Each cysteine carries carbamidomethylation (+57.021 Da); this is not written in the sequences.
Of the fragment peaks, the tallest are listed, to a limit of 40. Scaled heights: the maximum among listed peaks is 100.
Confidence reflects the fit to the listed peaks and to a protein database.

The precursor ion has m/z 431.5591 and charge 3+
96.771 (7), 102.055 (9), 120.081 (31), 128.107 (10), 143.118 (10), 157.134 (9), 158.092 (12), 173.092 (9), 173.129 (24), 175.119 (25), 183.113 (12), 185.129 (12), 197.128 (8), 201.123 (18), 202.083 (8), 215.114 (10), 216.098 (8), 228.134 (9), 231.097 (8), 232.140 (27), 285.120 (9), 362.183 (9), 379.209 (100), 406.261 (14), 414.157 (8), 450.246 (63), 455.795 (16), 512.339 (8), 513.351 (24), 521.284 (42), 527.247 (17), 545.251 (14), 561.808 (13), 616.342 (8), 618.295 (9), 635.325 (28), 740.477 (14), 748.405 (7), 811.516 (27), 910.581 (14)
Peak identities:
175.119: y1 +R
232.140: y2 +G
379.209: y3 +F
450.246: y4 +A
521.284: y5 +A
635.325: y6 +N
748.405: y7 +L
201.123: b2 +LS
545.251: b5 +NTE
158.092: y1-17
215.114: y2-17
362.183: y3-17
618.295: y6-17
183.113: b2-18
527.247: b5-18
173.129: a2
202.083: int. SN
216.098: int. NT
228.134: int. LN
231.097: int. TE
102.055: E immonium
120.081: F immonium
Rank 1: LSNTELNAAFGR (0.99)
Elemental formula: C55H89N17O19 | Theoretical neutral mass: 1291.6521 Da | Mass error: +2.6 ppm | Explained intensity: 69% | Measured neutral mass: 1291.655 Da | Residues whose order the peaks leave open: L1-S2, N3-E5

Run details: Digestion enzyme: trypsin. Mass spectrometer: Q Exactive. Fragmentation method: HCD.